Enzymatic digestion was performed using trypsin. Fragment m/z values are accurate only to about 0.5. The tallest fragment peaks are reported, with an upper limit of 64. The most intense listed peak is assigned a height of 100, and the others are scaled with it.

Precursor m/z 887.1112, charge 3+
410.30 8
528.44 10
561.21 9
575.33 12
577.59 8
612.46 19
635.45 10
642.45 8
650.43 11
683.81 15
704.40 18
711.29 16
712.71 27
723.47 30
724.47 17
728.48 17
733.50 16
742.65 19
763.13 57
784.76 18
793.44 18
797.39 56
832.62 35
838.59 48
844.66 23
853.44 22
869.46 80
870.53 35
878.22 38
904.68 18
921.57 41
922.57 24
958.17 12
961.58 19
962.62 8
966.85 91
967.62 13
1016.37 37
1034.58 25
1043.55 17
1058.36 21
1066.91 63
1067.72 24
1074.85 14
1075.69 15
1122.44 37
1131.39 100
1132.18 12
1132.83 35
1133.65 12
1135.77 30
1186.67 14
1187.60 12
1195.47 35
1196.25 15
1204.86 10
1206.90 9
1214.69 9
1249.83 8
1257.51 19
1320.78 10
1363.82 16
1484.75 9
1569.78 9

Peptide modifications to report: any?
Nope.

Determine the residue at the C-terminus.
Lysine, K.

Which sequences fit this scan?
GNVKETVGNVTDNKELEKEGQQDK
Reliability: very high
Could also be: none

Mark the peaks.
575.33: y5, 704.40: y6, 832.62: y7, 961.58: y8, 723.47: y12^2, 966.85: y17^2, 1016.37: y18^2, 1066.91: y19^2, 1131.39: y20^2, 1195.47: y21^2, 797.39: y21^3, 528.44: b5, 728.48: b7, 1214.69: b12, 793.44: b15^2, 1135.77: b21^2, 1257.51: b23^2, 838.59: b23^3, 962.62: y8 iso1

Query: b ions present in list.
b5, b7, b12, b15, b21 and b23.